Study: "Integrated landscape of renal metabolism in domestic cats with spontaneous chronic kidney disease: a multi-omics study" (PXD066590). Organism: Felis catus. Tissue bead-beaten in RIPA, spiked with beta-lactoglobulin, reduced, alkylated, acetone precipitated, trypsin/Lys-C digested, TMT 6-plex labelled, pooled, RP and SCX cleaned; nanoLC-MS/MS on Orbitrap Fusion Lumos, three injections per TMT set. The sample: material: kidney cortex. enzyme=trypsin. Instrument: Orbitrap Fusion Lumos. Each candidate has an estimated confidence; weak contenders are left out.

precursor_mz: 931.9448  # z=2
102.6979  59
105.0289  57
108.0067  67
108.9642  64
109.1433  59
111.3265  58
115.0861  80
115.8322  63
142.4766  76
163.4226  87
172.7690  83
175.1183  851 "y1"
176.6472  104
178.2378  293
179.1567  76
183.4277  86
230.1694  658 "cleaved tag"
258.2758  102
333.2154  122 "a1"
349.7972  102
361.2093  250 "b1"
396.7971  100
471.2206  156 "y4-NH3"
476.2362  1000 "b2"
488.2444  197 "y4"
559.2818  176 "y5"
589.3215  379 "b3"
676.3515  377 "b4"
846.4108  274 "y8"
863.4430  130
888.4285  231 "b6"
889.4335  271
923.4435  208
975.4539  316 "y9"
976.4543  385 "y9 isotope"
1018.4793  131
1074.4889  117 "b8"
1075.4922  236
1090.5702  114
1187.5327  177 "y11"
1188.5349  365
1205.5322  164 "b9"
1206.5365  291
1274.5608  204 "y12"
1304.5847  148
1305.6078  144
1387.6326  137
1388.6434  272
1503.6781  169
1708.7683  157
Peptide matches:
- (+229.16)-MDLSPDEGMVAPTDR	0.99
Formula: C74[13C]4H128N19[15N]O28S2
Calculated mass: 1861.8753 Da
Precursor error: -0.1 ppm
Share of listed intensity explained: 58%
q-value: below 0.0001
Species: Felis catus
Neutral mass: 1861.875 Da
Stretches of unproven order: P5-D6, P12-D14